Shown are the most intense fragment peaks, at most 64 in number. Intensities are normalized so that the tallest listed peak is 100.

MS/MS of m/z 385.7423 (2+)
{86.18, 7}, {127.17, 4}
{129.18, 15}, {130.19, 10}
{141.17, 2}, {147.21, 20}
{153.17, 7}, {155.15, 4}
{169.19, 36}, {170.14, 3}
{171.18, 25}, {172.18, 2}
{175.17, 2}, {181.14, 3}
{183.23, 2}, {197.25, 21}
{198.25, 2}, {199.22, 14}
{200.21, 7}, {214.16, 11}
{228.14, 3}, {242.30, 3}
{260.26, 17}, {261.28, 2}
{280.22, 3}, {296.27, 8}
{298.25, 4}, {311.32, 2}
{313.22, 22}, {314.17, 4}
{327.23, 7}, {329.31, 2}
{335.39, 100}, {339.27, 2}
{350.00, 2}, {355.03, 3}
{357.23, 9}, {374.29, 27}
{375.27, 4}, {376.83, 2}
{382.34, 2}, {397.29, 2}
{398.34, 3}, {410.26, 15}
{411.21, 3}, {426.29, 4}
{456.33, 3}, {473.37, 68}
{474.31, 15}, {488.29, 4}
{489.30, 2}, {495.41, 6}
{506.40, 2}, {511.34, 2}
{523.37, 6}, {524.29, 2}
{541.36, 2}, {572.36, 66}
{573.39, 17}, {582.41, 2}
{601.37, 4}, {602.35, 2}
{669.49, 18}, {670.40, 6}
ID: TPVVNLK, probability 0.99
Calculated monoisotopic mass: 769.4698 Da; Cleavages seen: 6 of 6; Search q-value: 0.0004; Order not fixed by the main ion series: none
Labelled peaks: L/I immonium (86.18), y1-H2O (129.18), y1 (147.21), a2 (171.18), b2-H2O (181.14), b2 (199.22), y2-H2O (242.30), y2 (260.26), b3-H2O (280.22), b3 (298.25), y6^2 (335.39), y3-NH3 (357.23), y3 (374.29), y3 13C (375.27), precursor-H2O^2 (376.83), b4 (397.29), y4-NH3 (456.33), y4 (473.37), y4 13C (474.31), b5 (511.34), y5 (572.36), y5 13C (573.39), y6 (669.49), y6 13C (670.40)

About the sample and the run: Species: Homo sapiens. Label-free proteomic profiling of healthy human skeletal muscle biopsies from two groups, to describe molecular differences in muscle under physiological conditions. The proteomes of the two groups were compared as part of a combined morphological, transcriptomic and proteomic study. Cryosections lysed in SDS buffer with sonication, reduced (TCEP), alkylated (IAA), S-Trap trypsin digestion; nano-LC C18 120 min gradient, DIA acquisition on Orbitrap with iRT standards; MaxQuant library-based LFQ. Experimental condition: material: skeletal muscle biopsy; clinical group: healthy (no neuromuscular disorder); extract: whole tissue protein lysate, tryptic digest. Peptides were produced with trypsin as the protease. Fragmentation was carried out by HCD, with Orbitrap Fusion Lumos as the instrument. Fragments were measured at unit resolution, so match them within 0.5 m/z.